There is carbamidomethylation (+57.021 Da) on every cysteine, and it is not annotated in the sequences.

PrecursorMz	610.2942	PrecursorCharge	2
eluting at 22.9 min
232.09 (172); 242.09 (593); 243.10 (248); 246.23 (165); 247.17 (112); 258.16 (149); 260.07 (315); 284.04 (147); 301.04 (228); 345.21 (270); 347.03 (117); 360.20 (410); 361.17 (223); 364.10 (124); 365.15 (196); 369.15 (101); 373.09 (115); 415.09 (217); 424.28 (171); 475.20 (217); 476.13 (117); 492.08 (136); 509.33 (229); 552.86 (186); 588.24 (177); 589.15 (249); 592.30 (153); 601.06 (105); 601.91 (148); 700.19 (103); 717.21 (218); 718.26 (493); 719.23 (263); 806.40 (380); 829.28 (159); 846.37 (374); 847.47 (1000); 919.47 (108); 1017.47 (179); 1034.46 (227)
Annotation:
492.08	y4
360.20	y6^2
806.40	y7
919.47	y8
1034.46	y9
301.04	b3
258.16	y2-H2O
475.20	y4-NH3
588.24	y5-NH3
1017.47	y9-NH3
284.04	b3-NH3
601.06	precursor-H2O^2
Call: GQDISNLSEEK
Confidence in the match: secure, 99%
Formula: C49H82N14O22; Calculated mass: 1218.5728 Da; Precursor mass error: +0.8 ppm; Intensity explained: 27%; Protein match: Oligopeptide transport ATP-binding protein AppF (appF, P42065); Position in protein: 81-91; Organism: Bacillus subtilis; Neutral mass: 1218.574 Da; Stretches of unproven order: G1-Q2, N6-L7, S8-K11

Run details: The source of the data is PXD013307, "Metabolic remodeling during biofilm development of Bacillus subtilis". The sample was prepared from Bacillus subtilis subsp. subtilis NCIB 3610 = ATCC 6051 = DSM 10. Sample conditions: strain: NCIB 3610; material: pellicle biofilm cells; time: 28 h. Peptides were generated by digestion with trypsin. Fragmentation = HCD. Fragment tolerance: 0.5 m/z.